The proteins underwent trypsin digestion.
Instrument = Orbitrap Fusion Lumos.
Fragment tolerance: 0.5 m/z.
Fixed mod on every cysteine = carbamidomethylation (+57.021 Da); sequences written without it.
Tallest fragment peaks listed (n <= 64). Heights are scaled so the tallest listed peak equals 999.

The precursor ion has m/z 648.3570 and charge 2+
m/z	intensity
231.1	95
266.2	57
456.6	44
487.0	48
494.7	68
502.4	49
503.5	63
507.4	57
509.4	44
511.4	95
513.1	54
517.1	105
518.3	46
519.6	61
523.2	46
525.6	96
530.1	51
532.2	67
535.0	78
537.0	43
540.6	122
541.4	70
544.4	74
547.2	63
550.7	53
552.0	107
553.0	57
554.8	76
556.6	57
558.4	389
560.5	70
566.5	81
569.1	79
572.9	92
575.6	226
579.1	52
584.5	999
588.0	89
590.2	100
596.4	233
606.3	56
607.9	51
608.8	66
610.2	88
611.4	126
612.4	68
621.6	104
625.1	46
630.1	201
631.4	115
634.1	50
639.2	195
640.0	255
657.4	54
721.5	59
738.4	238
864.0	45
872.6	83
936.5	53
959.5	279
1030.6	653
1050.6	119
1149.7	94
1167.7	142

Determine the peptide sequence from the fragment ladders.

The precursor sits at m/z 648.3570 with charge 2+, so the neutral mass is 1294.699 Da.

Beginning at water plus a proton (19.018), read the y ions from the C-terminus:
y ion 558.4: +539.4 = a gap (residues unknown)
y ion 657.4: +99.0 = V
y ion 872.6: +215.2 = maybe K/Q + S, or N + T; order not shown
y ion 959.5: +86.9 = S
y ion 1030.6: +71.1 = A
y ion 1167.7: +137.1 = H
Intact peptide (MH+) less the final y ion: 128.0 = K/Q

The b ions, taken from the N-terminus, build up from a proton (1.007):
b2 266.2: +265.2 = maybe H + K/Q; order not shown
b ion 511.4: +245.2 = maybe M + N; order not shown
b ion 738.4: +227.0 = maybe A + R, or K/Q + V, or L/I + N; order not shown
b ion 936.5: +198.1 = maybe P + T, or V + V; order not shown
b ion 1050.6: +114.1 = N
b ion 1149.7: +99.1 = V
From: last b ion; to: whole peptide (MH+ - H2O); difference: 128.0 = K/Q

b 511.4 plus y 872.6 differs from the neutral mass plus two protons by 87.3 = S
b 511.4 plus y 657.4 differs from the neutral mass plus two protons by 127.9 = K/Q

Partial sequence: (K/Q)HASS(K/Q)V(198.1 Da)NV(K/Q).

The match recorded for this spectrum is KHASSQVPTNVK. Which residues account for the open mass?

198.1 Da is PT, whose residues add up to 198.100.
Peptide mass: 1294.699 Da (calculated).

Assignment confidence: 0.99
Peaks accounted for: y_5 558.4 | y_6 657.4 | y_8 872.6 | y_9 959.5 | y_10 1030.6 | y_11 1167.7 | y_11 2+ 584.5 | b_2 266.2 | b_5 511.4 | b_7 738.4 | b_9 936.5 | b_10 1050.6 | b_11 1149.7 | b_7-NH3 721.5 | a_6 611.4 | b_11 2+ or y_11-H2O 2+ 575.6